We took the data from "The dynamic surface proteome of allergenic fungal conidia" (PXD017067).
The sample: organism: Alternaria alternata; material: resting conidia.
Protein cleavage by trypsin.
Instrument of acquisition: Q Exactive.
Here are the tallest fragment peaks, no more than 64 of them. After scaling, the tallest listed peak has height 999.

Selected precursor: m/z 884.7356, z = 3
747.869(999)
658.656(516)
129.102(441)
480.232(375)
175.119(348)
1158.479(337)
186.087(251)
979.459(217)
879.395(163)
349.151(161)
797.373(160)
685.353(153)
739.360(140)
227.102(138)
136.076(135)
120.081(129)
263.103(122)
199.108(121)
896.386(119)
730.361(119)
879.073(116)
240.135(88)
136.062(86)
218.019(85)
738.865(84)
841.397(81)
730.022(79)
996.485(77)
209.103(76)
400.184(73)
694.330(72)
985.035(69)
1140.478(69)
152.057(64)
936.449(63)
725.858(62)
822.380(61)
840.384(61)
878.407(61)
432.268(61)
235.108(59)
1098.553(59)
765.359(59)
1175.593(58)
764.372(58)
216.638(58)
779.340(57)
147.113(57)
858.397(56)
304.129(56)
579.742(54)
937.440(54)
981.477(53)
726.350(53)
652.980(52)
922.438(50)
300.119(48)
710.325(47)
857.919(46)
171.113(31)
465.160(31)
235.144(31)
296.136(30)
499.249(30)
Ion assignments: 747.869 is y14++; 480.232 is int DHRA; 175.119 is y1+; 1158.479 is b10+; 979.459 is y9-NH3+; 797.373 is y22+++; 739.360 is y14-NH3++; 136.076 is Y immonium; 120.081 is F immonium; 263.103 is b2+; 199.108 is int PT; 879.073 is p-NH3+++; 738.865 is y14-H2O++; 996.485 is y9+; 400.184 is int PTSN; 1140.478 is b10-H2O+; 432.268 is y3+; 235.108 is a2+; 764.372 is y6-NH3+; 216.638 is y3++; 779.340 is b14++; 579.742 is b10++; 922.438 is y8-NH3+; 171.113 is int PT-CO; 465.160 is b4+; 499.249 is int PTSNV
Top hit: FDSDVDHRADPTSNVGGTGYETRR
Confidence: 90%
Monoisotopic mass: 2651.1960 Da
Precursor mass error: -4.2 ppm
Bonds covered: 7 of 23
Protein: Cell surface protein (CC77DRAFT_545064, A0A177E1D7)
Location: 109-132
Order taken from the database: F1-D2, S3-D4, V5-D10, P11-N14, G16-E21, T22-R23